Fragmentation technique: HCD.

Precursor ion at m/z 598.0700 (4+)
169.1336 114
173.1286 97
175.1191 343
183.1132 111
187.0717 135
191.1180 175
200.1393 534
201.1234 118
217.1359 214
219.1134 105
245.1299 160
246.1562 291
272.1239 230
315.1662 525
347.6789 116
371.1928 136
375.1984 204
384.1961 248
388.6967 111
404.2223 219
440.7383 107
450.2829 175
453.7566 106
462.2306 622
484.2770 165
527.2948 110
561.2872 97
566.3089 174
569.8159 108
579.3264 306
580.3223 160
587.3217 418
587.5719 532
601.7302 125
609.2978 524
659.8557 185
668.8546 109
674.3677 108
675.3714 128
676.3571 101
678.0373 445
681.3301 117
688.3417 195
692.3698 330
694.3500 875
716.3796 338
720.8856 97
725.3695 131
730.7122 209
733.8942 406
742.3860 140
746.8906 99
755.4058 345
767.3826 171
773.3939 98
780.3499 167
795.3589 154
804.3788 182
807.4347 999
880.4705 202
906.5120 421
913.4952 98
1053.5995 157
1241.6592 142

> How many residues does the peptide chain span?
20 residues long.

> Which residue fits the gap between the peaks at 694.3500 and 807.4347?
The observed gap, 113.0847, agrees with the residue mass of leucine or isoleucine (L/I), 113.0841.

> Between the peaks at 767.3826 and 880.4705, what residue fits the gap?
The gap is 113.0879, which matches leucine or isoleucine (L/I), residue mass 113.0841.

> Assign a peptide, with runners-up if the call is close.
AKDPFAHLPK[+43.0058]STFVLDEFKR
Estimated confidence: very high, 99%

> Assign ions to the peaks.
{"175.12": "y_1 +R", "450.28": "y_3 +FK", "579.33": "y_4 +E", "694.35": "y_5 +D", "347.68": "y_5^2+", "807.43": "y_6 +L", "404.22": "y_6^2+", "906.51": "y_7 +V", "453.76": "y_7^2+", "527.29": "y_8^2+ +F", "1241.66": "y_10 +ST", "755.41": "y_12^2+ +PK[+43.0058]", "587.32": "y_14^3+ +HL", "692.37": "y_17^3+ +PFA", "730.71": "y_18^3+ +D", "200.14": "b_2 +AK", "315.17": "b_3 +D", "767.38": "b_7", "384.20": "b_7^2+", "880.47": "b_8 +L", "440.74": "b_8^2+", "668.85": "b_12^2+", "742.39": "b_13^2+ +F", "746.89": "y_12-17^2+", "183.11": "b_2-17", "566.31": "b_10-17^2+", "659.86": "b_12-18^2+", "191.12": "int FA-28", "217.14": "int PF-28", "219.11": "int FA", "245.13": "int PF"}